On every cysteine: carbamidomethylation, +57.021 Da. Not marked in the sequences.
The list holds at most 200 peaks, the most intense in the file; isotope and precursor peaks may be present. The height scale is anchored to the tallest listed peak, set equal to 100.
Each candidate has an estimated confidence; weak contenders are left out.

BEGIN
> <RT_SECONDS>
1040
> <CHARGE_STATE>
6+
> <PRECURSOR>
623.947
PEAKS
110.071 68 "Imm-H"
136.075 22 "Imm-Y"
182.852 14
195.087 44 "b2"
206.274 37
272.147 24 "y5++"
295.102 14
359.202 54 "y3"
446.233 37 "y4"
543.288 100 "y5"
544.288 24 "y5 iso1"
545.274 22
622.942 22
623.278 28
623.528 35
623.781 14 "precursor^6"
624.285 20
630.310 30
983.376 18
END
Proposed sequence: HGSSSGSSSSYGQHGSGSRQSLGHGQHGSGSGQSPSPSR selected as M+1
Posterior probability: 55%

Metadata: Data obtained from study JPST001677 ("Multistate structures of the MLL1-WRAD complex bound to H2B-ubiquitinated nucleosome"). The specimen is from Homo sapiens. Recorded for this sample: material: reconstituted MLL1-WRAD complex bound to H2B-ubiquitinated nucleosome; treatment: BS3 crosslinking. Protein digestion was performed with trypsin. The mass spectrometer was LTQ Orbitrap Elite.